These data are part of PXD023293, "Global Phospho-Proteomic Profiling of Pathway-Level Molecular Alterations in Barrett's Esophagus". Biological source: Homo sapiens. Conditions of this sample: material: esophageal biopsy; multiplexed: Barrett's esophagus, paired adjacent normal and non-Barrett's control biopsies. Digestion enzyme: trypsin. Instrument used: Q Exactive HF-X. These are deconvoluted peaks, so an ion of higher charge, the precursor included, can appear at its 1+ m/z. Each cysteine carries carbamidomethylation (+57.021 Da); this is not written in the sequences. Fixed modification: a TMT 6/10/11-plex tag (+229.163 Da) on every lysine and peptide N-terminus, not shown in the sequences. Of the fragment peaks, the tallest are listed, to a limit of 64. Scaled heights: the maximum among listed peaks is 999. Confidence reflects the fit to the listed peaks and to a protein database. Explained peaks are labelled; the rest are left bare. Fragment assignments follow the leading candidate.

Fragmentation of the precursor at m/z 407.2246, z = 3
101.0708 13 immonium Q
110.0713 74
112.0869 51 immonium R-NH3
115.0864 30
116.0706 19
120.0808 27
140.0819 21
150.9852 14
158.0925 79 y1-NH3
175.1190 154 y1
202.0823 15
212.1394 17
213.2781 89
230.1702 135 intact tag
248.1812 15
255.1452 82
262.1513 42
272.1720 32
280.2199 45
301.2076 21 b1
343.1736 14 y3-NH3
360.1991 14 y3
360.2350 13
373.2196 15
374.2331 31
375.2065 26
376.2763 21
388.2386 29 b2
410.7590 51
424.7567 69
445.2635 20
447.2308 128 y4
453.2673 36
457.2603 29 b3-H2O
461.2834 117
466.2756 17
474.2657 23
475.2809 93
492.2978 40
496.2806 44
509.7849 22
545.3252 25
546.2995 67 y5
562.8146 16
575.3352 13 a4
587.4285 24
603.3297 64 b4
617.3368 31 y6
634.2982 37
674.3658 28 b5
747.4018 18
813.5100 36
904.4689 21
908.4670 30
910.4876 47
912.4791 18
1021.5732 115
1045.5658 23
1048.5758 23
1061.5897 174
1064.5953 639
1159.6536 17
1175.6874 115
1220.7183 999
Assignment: ASSQAVSNAR
Confidence: firm, 99%
Alternative assignments: nothing close
Modified residues: only the fixed ones; Formula: C46[13C]4H87N16[15N]O18; Monoisotopic mass: 1218.6520 Da; Precursor error: +0.0 ppm; Explained intensity: 20%; Bonds covered: 7 of 9; Taxon: Homo sapiens